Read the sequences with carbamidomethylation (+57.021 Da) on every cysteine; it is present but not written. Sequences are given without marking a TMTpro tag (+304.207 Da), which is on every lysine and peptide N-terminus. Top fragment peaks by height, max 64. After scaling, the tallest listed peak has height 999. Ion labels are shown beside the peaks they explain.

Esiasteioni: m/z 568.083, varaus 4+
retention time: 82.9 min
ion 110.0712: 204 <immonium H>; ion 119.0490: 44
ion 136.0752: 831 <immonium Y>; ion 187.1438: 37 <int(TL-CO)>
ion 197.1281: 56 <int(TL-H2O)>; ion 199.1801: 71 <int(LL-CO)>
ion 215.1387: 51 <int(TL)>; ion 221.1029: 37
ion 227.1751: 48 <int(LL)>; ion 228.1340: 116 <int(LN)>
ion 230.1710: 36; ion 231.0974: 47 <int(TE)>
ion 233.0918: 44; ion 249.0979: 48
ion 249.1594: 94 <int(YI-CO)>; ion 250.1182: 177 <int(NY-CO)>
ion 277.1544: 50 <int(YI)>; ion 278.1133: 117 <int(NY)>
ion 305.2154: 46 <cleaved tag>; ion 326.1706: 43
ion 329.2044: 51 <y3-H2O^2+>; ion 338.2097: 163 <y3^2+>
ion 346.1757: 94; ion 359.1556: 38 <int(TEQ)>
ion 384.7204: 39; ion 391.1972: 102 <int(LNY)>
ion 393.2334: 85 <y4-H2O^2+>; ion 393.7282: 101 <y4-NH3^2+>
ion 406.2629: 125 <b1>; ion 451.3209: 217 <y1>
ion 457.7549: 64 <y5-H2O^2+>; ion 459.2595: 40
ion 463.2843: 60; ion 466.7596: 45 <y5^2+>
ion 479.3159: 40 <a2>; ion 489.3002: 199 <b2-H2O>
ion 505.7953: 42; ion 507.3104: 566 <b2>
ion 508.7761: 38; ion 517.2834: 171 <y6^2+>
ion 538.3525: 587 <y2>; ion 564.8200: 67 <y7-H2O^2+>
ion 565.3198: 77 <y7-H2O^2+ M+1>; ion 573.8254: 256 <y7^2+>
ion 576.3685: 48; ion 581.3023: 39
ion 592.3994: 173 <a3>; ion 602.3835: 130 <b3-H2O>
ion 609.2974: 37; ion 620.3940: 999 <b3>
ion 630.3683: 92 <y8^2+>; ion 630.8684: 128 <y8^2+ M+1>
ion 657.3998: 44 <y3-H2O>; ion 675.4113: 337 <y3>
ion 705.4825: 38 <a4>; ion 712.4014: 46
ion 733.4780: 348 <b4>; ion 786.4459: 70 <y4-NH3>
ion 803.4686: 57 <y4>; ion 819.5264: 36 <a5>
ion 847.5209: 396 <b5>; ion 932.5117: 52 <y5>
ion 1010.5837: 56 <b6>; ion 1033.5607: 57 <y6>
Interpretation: TTLLNYILTEQHSK
Conf.: 99%
Formula: C90[13C]14H171N21[15N]4O30 | Order taken from the database: none

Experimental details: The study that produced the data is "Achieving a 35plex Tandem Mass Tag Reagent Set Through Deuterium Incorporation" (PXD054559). Source organism: Homo sapiens. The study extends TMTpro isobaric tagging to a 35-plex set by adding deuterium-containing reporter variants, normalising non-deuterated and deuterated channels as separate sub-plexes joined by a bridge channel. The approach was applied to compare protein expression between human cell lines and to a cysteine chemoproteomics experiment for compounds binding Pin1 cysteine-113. Sample details: material: cells. For digestion, trypsin was used. Frag. method: HCD.